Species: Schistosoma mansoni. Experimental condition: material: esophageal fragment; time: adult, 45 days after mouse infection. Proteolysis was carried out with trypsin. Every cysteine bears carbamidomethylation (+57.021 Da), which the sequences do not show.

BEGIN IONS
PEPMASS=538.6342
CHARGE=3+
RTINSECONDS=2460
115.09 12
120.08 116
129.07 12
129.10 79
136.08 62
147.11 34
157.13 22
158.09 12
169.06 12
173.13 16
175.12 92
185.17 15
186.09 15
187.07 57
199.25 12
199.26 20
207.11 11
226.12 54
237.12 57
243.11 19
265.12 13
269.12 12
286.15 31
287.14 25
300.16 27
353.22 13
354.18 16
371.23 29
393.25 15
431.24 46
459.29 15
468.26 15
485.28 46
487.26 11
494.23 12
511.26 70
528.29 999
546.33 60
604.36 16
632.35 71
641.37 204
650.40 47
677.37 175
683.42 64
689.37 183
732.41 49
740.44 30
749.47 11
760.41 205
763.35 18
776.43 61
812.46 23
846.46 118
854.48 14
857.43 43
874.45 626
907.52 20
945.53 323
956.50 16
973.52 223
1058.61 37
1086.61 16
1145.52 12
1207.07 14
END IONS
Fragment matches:
  528.29 y4
  874.45 b8
  945.53 a9
  973.52 b9
  760.41 b7
  641.37 y5
  689.37 b6
  846.46 a8
  120.08 imm(F)
  175.12 y1
  632.35 b5
  511.26 y4-17
  226.12 internal-PQ
  732.41 a7
  485.28 b4
  431.24 y3
  857.43 b8-17
  1058.61 a10
  286.15 y2-17
  740.44 y6
  243.11 internal-GAN
  354.18 internal-PQQ
  1086.61 b10
  956.50 b9-17
  604.36 a5
  186.09 internal-AN
  468.26 b4-17
  854.48 y7
  158.09 y1-17
  129.07 internal-GA
  487.26 b9^2
Candidate sequences:
1. RINTFGANVIPQQR	almost certain
Share of listed intensity explained: 78%; Cleavages seen: 9 of 13; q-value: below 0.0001; Precursor neutral mass: 1612.881 Da; Residues whose order the peaks leave open: R1-T4